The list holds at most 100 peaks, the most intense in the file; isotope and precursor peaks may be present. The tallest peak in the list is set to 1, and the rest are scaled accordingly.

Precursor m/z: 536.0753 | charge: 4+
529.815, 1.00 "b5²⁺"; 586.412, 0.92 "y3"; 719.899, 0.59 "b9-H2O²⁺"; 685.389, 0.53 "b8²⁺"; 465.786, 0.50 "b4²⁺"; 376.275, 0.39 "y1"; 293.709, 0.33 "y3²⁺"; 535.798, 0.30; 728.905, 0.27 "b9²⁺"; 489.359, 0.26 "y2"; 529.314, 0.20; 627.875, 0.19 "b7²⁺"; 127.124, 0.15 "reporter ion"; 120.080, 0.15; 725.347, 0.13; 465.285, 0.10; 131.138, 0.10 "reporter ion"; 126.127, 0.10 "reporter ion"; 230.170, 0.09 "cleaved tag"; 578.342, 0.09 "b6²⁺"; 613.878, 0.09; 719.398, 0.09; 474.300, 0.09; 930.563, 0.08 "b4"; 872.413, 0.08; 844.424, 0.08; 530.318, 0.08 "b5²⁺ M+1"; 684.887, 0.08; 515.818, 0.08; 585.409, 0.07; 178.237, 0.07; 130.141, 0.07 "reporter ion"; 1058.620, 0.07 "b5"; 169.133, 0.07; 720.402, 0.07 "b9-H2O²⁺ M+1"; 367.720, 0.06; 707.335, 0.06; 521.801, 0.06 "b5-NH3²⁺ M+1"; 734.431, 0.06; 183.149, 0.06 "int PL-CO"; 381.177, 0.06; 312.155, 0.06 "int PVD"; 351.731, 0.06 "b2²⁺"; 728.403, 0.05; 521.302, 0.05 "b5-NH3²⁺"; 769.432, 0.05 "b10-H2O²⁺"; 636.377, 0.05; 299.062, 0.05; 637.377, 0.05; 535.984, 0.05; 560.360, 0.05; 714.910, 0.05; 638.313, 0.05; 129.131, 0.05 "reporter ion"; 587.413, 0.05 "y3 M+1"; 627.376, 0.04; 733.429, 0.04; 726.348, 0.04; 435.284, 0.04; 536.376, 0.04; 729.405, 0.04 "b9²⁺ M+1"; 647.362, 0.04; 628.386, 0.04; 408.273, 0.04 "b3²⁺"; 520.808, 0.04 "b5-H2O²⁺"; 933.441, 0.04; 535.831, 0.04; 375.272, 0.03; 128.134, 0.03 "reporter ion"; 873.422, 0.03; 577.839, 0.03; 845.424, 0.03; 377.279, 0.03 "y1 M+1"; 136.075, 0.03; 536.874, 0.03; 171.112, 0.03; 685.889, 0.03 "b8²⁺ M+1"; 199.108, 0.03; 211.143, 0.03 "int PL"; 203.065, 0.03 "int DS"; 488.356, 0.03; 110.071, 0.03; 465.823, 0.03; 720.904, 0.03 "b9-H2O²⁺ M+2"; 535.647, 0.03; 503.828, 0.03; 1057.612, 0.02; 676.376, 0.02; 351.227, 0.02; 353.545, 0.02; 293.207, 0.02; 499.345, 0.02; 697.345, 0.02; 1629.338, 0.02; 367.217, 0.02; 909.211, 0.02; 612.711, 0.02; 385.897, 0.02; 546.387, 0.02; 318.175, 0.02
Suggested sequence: [TMT6plex]-K[TMT6plex]DLDQPVDSVPLK[TMT6plex] (confidence 0.99)
Mods: a TMT 6/10/11-plex tag on the N-terminus, a TMT 6/10/11-plex tag on K1 and a TMT 6/10/11-plex tag on K13; Matched intensity: 66%; Protein: Cadherin domain-containing protein (CDH16, A0ABI7W4K3); Species: Felis catus; Precursor neutral mass: 2140.272 Da; Order not fixed by the main ion series: K1-D2

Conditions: The sample derives from Felis catus. Experimental condition: material: kidney medulla. Cleaved with trypsin. The data come from Orbitrap Fusion Lumos.